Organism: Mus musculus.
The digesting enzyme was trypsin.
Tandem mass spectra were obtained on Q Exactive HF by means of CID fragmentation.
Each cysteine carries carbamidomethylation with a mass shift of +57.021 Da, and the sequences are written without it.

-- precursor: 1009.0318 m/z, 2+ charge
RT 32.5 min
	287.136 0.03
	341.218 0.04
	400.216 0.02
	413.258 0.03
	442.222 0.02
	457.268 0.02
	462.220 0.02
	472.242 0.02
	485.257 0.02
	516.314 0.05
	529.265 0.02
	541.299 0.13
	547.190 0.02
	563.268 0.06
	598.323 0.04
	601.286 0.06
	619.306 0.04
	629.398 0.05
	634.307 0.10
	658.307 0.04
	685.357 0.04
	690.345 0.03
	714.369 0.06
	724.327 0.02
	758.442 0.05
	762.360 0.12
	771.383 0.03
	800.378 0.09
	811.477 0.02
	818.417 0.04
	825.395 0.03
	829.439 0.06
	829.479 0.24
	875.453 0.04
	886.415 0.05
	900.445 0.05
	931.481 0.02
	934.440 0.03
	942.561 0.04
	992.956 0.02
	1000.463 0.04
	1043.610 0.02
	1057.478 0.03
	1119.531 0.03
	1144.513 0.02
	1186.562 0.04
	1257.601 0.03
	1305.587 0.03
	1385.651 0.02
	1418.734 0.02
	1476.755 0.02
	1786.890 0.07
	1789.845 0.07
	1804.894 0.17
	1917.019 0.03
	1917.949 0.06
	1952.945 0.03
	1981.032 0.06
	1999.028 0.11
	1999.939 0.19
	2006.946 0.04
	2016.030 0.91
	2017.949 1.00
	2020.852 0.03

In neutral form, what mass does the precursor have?
2016.049 Da. Working: subtract the proton mass 1.00728 from the m/z, then multiply by 2.

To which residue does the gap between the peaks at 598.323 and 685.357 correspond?
Here the gap is 87.034, a match for serine (S) with its residue mass of 87.032.

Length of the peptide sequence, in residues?
A total of 19 residues.

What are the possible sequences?
VIQAEGSDSSTLAEIEVLR
Confidence: firm

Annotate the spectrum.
{"341.218": "b3", "516.314": "y4", "541.299": "b5", "598.323": "b6", "629.398": "y5", "685.357": "b7", "758.442": "y6", "800.378": "b8", "829.479": "y7", "942.561": "y8", "1043.610": "y9", "1057.478": "b11-H2O", "1476.755": "y14", "1786.890": "y17-H2O", "1804.894": "y17"}

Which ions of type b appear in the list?
b3, b5, b6, b7 and b8.

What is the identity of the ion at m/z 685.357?
m/z 685.357 is assigned as b7, that is, the first 7 residues (VIQAEGS), charge 1+.

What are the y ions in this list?
y4, y5, y6, y7, y8, y9, y14 and y17.

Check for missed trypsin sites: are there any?
None were missed.